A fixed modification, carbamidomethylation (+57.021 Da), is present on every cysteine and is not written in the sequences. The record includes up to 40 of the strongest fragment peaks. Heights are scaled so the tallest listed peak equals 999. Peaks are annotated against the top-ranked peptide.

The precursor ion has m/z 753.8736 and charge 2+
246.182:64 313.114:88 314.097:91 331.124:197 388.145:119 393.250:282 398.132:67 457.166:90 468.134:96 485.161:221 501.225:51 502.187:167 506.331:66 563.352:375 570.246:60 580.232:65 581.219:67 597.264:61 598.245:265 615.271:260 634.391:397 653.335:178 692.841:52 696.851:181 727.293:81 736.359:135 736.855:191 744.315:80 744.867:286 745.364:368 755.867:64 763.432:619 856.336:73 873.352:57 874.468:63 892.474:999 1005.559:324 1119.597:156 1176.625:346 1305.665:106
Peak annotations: y2 246.182 | y3 393.250 | y4 506.331 | y5 563.352 | y6 634.391 | y7 763.432 | y8 892.474 | y9 1005.559 | y10 1119.597 | y11 1176.625 | y12 1305.665 | y12++ 653.335 | y13++ 696.851 | b3 331.124 | b4 388.145 | b5 502.187 | b6 615.271 | b7 744.315 | b8 873.352 | y8-H2O 874.468 | b3-H2O 313.114 | b3-NH3 314.097 | b5-NH3 485.161 | b6-H2O 597.264 | b6-NH3 598.245 | b7-NH3 727.293 | b8-NH3 856.336 | parent-H2O++ 744.867 | parent-NH3++ 745.364
First choice: NSEGNLEEAGLFVK (0.99)
Molecular formula: C65H103N17O24 | Calculated mass: 1505.7362 Da | Error: -2.3 ppm | Matched intensity: 87% | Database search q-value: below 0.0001 | Protein match: Large ribosomal subunit protein uL22 (rplV, A0A1G5J6Y2) | Neutral mass: 1505.733 Da | Order not shown by the fragments: V13-K14

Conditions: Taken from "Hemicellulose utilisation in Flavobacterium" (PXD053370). The sample was obtained from Flavobacterium sp. F52. Cultures harvested at mid-late growth, lysed by boiling in LDS buffer, single SDS-PAGE gel band excised, reduced/alkylated, trypsin digested; nanoLC-ESI-MS/MS on Orbitrap Fusion, 60 min gradient, 25 cm column; MaxQuant LFQ. Experimental condition: material: whole cells; medium: minimal A medium with glucose. For digestion, trypsin was used. Measurements were performed with Orbitrap Fusion as the instrument.